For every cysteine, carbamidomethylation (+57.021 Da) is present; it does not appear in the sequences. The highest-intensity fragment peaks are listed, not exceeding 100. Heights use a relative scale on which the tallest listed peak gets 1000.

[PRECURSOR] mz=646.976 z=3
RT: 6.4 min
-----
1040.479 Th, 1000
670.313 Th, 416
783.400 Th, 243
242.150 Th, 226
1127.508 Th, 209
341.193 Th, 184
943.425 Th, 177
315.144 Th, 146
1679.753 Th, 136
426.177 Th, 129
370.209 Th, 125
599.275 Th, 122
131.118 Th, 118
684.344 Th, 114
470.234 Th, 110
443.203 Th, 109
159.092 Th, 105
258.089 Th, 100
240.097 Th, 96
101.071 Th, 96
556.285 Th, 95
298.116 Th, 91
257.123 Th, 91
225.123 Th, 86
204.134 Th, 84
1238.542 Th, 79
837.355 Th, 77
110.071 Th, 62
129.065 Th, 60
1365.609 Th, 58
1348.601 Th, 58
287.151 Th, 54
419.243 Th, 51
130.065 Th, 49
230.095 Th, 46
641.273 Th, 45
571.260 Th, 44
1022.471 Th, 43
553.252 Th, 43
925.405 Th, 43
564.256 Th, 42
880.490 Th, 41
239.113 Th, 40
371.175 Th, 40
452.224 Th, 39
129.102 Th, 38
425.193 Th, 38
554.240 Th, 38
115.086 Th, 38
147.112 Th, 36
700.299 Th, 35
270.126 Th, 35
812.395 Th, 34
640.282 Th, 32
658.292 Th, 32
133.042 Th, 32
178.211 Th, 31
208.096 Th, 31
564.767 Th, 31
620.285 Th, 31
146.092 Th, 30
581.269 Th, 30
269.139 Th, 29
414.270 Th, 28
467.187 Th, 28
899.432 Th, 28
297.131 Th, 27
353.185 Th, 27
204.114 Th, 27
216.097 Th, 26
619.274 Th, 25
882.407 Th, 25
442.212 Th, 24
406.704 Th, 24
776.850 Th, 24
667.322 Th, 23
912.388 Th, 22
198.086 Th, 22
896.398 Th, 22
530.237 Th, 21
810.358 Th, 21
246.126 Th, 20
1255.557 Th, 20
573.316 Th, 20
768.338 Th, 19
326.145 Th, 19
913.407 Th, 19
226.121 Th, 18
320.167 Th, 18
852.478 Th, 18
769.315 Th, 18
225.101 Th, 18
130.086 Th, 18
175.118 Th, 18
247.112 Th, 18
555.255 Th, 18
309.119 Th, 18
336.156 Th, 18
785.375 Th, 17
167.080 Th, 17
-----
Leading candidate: IQQWQQSPCIAEEHGK
P(correct): 0.99
Calculated mass: 1937.9054 Da; Intensity explained: 74%; Cleavages seen: 15 of 15; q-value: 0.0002
Marked peaks: imm. Q = 101.071, imm. H = 110.071, y1-H2O = 129.102, y1-NH3 = 130.086, imm. C(cam) = 133.042, y1 = 147.112, imm. W = 159.092, int(QS-H2O) = 198.086, y2 = 204.134, int(QS) = 216.097, b2-NH3 = 225.123, int(PC-CO) = 230.095, b2 = 242.150, int(QQ) = 257.123, int(PC) = 258.089, int(QW-CO) = 287.151, int(QW) = 315.144, y3 = 341.193, b3-NH3 = 353.185, b3 = 370.209, int(PCI) = 371.175, int(PCIA) = 442.212, int(QQW) = 443.203, y4-H2O = 452.224, int(AEEH) = 467.187, y4 = 470.234, int(WQQS) = 530.237, y10-H2O++ = 555.255, b4 = 556.285, y10++ = 564.256, int(QQWQ) = 571.260, y5-H2O = 581.269, y5 = 599.275, y11-H2O++ = 619.274, b5-NH3 = 667.322, y6 = 670.313, b5 = 684.344, int(PCIAEE) = 700.299, y13-NH3++ = 776.850, y7 = 783.400, b6 = 812.395, b7-NH3 = 882.407, b7 = 899.432, y15++ = 913.407, y8-H2O = 925.405, y8 = 943.425, y9-H2O = 1022.471, y9 = 1040.479, y10 = 1127.508, y11-NH3 = 1238.542, y11 = 1255.557, y12-H2O = 1365.609, y14-H2O = 1679.753

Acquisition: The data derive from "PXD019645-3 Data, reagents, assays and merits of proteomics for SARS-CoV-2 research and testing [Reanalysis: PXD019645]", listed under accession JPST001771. Conditions of this sample: material: cells. Protein digestion was performed with trypsin. Spectra from Orbitrap Fusion Lumos.